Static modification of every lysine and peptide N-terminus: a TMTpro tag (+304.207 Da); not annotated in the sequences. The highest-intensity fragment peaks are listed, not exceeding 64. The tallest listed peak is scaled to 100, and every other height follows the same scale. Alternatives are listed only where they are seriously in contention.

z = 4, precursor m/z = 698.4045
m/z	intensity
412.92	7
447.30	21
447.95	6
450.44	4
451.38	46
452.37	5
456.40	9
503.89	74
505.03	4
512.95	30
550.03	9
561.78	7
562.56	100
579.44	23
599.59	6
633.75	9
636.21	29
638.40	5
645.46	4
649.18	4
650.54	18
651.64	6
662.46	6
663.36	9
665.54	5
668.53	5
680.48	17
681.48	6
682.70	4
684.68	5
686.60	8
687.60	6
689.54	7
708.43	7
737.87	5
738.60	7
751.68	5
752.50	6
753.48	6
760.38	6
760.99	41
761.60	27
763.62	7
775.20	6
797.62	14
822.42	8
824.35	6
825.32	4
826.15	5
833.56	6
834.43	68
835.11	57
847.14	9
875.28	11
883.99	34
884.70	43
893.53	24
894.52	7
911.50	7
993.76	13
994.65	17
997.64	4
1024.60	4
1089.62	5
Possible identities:
1) VYADASLVFPLLVAETFAQK (0.99)
Precursor mass error: +0.9 ppm
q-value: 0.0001
Protein match: Deoxyhypusine synthase (DHPS, P49366)
Protein positions: 339-358
Species: Homo sapiens
Residues whose order the peaks leave open: V1-A3, A5-S6, P10-V13, A14-F17
Annotation: y1 (451.38); y2 (579.44); y3 (650.54); y7(2+) (550.03); y11(2+) (760.99); y12(2+) (834.43); y13(2+) (883.99); b3 (638.40); b4 (753.48); b6 (911.50); b6(2+) (456.40); b7 (1024.60); b7(2+) (512.95); b9(2+) (636.21); b13(2+) (847.14); y13-H2O(2+) (875.28); b6-H2O (893.53); b8(2+) or y2-NH3 (562.56); y4 or b12(2+) (797.62); y1 M+1 (452.37); y3 M+1 (651.64); b6-H2O M+1 (894.52)

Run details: Origin (species): Homo sapiens. HEK293T cells were subjected to Torin1 treatment or withdrawal of single amino acids, and newly synthesized proteins were labelled with azidohomoalanine, enriched on streptavidin and quantified by TMTpro 16plex. Experimental condition: strain: HEK293T; material: cultured cells; extract: AHA-labelled newly synthesized proteins, streptavidin enrichment. Protease: trypsin. Measured on Orbitrap Fusion Lumos (CID). Fragment m/z values are accurate only to about 0.5.